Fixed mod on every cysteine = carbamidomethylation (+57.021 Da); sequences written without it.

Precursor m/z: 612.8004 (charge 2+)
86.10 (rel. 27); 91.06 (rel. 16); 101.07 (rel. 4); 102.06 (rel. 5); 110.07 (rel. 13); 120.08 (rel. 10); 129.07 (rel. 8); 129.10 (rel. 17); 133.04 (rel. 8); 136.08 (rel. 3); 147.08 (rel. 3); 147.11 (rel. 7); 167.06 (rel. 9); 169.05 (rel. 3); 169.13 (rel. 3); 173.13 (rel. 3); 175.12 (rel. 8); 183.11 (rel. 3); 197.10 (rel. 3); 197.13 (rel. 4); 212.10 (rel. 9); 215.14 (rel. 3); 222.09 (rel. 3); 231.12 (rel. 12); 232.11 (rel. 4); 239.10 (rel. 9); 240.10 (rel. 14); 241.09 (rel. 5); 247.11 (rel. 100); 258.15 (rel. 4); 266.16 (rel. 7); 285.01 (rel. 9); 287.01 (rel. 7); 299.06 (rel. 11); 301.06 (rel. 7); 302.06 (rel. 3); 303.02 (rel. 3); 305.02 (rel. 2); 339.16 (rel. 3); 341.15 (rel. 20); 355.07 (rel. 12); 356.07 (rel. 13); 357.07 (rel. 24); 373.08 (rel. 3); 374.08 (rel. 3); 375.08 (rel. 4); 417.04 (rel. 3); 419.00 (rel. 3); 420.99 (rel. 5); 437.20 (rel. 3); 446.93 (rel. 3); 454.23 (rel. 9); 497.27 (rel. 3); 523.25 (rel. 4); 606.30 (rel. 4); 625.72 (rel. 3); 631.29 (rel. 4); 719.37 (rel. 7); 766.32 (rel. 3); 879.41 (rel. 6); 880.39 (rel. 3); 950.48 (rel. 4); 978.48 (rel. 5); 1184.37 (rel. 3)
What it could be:
1. KHPNEICVPM (confidence 98%)
Modifications: only the fixed ones; Chemical formula: C52H85N15O15S2; Theoretical neutral mass: 1223.5791 Da; Mass error: +5.8 ppm; Backbone bonds with an ion: 5 of 9; Source protein: Splicing factor 3A subunit 3 (SF3A3, Q12874); Measured neutral mass: 1223.586 Da; Order not shown by the fragments: K1-H2, P3-E5, P9-M10
Explained peaks: 247.11 [y2] | 266.16 [b2] | 606.30 [b5] | 719.37 [b6] | 879.41 [b7] | 978.48 [b8] | 950.48 [a8] | 341.15 [int. PNE] | 454.23 [int. PNEI] | 86.10 [immonium L/I] | 102.06 [immonium E] | 110.07 [immonium H] | 133.04 [immonium C(cam)]

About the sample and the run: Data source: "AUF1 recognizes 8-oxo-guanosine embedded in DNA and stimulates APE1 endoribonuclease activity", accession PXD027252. The analysed material came from Homo sapiens. Sample details: treatment: bait: dsDNA with 8-oxo-riboG. Digestion: trypsin. Setup: Q Exactive, HCD.